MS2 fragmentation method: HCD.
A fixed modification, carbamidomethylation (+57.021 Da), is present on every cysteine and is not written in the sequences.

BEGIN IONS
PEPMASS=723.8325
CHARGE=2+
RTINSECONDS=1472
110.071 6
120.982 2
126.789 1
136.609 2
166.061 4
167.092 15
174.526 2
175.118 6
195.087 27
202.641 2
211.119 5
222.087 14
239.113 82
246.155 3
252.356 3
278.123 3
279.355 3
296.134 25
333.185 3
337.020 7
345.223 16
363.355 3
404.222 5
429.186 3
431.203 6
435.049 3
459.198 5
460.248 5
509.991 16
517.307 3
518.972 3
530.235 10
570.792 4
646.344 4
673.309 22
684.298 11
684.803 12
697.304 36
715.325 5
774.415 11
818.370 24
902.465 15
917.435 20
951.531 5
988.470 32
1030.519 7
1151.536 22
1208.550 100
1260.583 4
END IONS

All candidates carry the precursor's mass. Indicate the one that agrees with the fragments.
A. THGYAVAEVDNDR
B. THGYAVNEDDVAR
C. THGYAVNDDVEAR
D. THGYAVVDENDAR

The answer is B. The matched b and y ions number 11 for A, 14 for B, 12 for C and 12 for D.

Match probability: 0.99
Ions assigned: 175.12 -> y1 +R; 246.16 -> y2 +A; 345.22 -> y3 +V; 460.25 -> y4 +D; 818.37 -> y7 +NED; 917.44 -> y8 +V; 988.47 -> y9 +A; 1151.54 -> y10 +Y; 1208.55 -> y11 +G; 673.31 -> y12²⁺ +H; 239.11 -> b2 +TH; 296.13 -> b3 +G; 459.20 -> b4 +Y; 530.24 -> b5 +A; 278.12 -> b3-H2O; 211.12 -> a2; 431.20 -> a4; 715.33 -> p-NH3²⁺; 167.09 -> int(HG-CO); 195.09 -> int(HG); 429.19 -> int(HGYA); 110.07 -> immonium H